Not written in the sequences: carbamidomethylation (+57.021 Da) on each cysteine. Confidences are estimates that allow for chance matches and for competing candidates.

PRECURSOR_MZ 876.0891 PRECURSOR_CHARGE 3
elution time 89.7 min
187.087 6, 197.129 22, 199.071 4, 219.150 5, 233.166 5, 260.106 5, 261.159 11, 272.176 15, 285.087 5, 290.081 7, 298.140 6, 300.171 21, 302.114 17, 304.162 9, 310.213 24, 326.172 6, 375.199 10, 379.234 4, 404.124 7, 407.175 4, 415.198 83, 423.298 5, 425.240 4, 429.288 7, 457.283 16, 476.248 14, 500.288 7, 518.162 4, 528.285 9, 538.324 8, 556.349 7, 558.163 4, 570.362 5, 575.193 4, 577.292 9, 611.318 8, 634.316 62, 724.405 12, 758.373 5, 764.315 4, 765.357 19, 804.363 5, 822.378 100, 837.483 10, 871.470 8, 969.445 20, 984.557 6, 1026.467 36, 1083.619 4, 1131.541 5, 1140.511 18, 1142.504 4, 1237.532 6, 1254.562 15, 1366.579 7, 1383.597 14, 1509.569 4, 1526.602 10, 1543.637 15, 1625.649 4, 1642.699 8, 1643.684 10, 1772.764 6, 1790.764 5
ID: LWDLPVLFVCENNGFGMGTTAER
ID confidence: very high, 99%
PTMs: only the fixed ones; Formula: C117H176N30O35S2; Monoisotopic mass: 2625.2356 Da; Precursor mass error: +3.8 ppm; Share of listed intensity explained: 84%; Precursor neutral mass: 2625.245 Da; Order taken from the database: L1-W2, P5-V6, E22-R23
Fragment matches:
187.087 6 unassigned, 197.129 22 int PV, 199.071 4 unassigned, 219.150 5 unassigned, 233.166 5 int LF-28, 260.106 5 int VC, 261.159 11 int LF, 272.176 15 a(2), 285.087 5 unassigned, 290.081 7 int CE, 298.140 6 unassigned, 300.171 21 b(2), 302.114 17 int WD, 304.162 9 y(2), 310.213 24 int LPV, 326.172 6 int DLP, 375.199 10 y(3), 379.234 4 unassigned, 404.124 7 int CEN, 407.175 4 int FVC, 415.198 83 b(3), 423.298 5 int LPVL, 425.240 4 int DLPV, 429.288 7 unassigned, 457.283 16 int PVLF, 476.248 14 y(4), 500.288 7 a(4), 518.162 4 unassigned, 528.285 9 b(4), 538.324 8 unassigned, 556.349 7 int PVLFV, 558.163 4 unassigned, 570.362 5 unassigned, 575.193 4 unassigned, 577.292 9 y(5), 611.318 8 unassigned, 634.316 62 y(6), 724.405 12 b(6), 758.373 5 unassigned, 764.315 4 unassigned, 765.357 19 y(7), 804.363 5 y(8)-18, 822.378 100 y(8), 837.483 10 b(7), 871.470 8 unassigned, 969.445 20 y(9), 984.557 6 b(8), 1026.467 36 y(10), 1083.619 4 b(9), 1131.541 5 unassigned, 1140.511 18 y(11), 1142.504 4 unassigned, 1237.532 6 y(12)-17, 1254.562 15 y(12), 1366.579 7 y(13)-17, 1383.597 14 y(13), 1509.569 4 unassigned, 1526.602 10 y(14)-17, 1543.637 15 y(14), 1625.649 4 unassigned, 1642.699 8 y(15), 1643.684 10 unassigned, 1772.764 6 unassigned, 1790.764 5 unassigned

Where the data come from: Protease for the digest: trypsin. Precursors were fragmented using HCD.